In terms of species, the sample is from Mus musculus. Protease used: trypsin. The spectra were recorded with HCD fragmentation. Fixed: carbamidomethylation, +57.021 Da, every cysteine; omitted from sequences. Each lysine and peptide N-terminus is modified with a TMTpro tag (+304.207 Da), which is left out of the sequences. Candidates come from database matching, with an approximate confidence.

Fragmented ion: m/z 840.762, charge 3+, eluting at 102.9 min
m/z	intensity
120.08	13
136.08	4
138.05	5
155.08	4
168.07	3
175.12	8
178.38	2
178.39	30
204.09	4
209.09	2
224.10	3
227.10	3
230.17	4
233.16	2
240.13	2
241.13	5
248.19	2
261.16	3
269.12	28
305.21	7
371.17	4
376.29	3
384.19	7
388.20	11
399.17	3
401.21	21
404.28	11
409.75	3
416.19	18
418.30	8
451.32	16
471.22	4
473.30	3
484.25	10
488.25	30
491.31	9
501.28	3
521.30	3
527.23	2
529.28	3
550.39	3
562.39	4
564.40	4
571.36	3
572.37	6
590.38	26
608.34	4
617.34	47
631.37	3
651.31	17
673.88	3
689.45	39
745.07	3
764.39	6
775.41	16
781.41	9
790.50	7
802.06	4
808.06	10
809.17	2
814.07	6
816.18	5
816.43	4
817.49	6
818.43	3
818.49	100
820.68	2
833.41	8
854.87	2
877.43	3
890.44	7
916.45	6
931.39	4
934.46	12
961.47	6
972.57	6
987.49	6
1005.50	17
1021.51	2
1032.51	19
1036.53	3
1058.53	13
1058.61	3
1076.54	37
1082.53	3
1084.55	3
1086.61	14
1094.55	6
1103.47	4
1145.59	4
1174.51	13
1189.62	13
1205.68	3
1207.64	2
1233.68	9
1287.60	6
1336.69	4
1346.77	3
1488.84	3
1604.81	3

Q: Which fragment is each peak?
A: 175.12 [y1]; 401.21 [y3]; 488.25 [y4]; 651.31 [y5]; 764.39 [y6]; 931.39 [y7]; 1103.47 [y9]; 1174.51 [y10]; 1287.60 [y11]; 404.28 [b1]; 491.31 [b2]; 590.38 [b3]; 689.45 [b4]; 818.49 [b5]; 972.57 [b7]; 1086.61 [b8]; 1233.68 [b9]; 1346.77 [b10]; 1488.84 [b12]; 384.19 [y3-NH3]; 471.22 [y4-NH3]; 833.41 [y7-H3PO4]; 934.46 [y8-H3PO4]; 1005.50 [y9-H3PO4]; 1076.54 [y10-H3PO4]; 1189.62 [y11-H3PO4]; 1336.69 [y12-H3PO4]; 1604.81 [y15-H3PO4]; 473.30 [b2-H2O]; 572.37 [b3-H2O]; 376.29 [a1]; 562.39 [a3]; 790.50 [a5]; 1058.61 [a8]; 1205.68 [a9]; 155.08 [internal PG]; 209.09 [internal EP-H2O]; 227.10 [internal EP]; 233.16 [internal FI-CO]; 261.16 [internal FI]; 269.12 [internal PGN]; 416.19 [internal PGNF]; 529.28 [internal PGNFI]; 120.08 [immonium F]; 136.08 [immonium Y]; 305.21 [intact tag]

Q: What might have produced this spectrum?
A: VSVVEPGNFIAATS(ph)LYSPER
Chance of being right: 98%